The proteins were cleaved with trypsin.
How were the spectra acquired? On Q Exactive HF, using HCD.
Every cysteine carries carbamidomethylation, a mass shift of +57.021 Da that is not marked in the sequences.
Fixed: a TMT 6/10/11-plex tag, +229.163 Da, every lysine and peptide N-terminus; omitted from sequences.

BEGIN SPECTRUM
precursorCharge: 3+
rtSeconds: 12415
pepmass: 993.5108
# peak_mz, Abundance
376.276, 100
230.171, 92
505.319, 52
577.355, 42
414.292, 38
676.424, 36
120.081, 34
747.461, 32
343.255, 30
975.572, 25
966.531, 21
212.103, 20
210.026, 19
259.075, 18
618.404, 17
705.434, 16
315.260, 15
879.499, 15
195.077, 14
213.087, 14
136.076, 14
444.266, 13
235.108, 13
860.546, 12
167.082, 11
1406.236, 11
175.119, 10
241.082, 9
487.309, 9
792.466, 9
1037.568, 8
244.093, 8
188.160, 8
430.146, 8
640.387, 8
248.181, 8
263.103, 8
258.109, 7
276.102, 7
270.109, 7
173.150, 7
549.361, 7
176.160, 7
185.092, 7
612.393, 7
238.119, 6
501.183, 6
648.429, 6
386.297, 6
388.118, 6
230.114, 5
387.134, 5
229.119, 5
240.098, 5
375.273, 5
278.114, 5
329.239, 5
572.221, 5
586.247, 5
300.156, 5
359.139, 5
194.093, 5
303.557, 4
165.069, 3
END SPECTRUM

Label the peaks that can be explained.
376.276 (y1 +K) | 505.319 (y2 +E) | 618.404 (y3 +L) | 705.434 (y4 +S) | 792.466 (y5 +S) | 879.499 (y6 +S) | 966.531 (y7 +S) | 1037.568 (y8 +A) | 343.255 (b1 +L) | 414.292 (b2 +A) | 577.355 (b3 +Y) | 676.424 (b4 +V) | 747.461 (b5 +A) | 860.546 (b6 +L) | 975.572 (b7 +D) | 487.309 (y2-H2O) | 315.260 (a1) | 386.297 (a2) | 549.361 (a3) | 648.429 (a4) | 212.103 (QT-H2O internal) | 229.119 (LD internal) | 230.114 (QT internal) | 235.108 (AY internal) | 240.098 (QE-H2O internal) | 244.093 (DQ internal) | 258.109 (QE internal) | 263.103 (DF internal) | 276.102 (M(ox)Q internal) | 300.156 (ALD internal) | 120.081 (imm(F)) | 136.076 (imm(Y)) | 230.171 (tag ion)

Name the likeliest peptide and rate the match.
LAYVALDFDQEM(ox)QTAASSSSLEK, 0.99

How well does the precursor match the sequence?
Theoretical m/z = 993.5071, thus error = +3.7 ppm.

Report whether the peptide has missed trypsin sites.
No.

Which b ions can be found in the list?
b1, b2, b3, b4, b5, b6 and b7.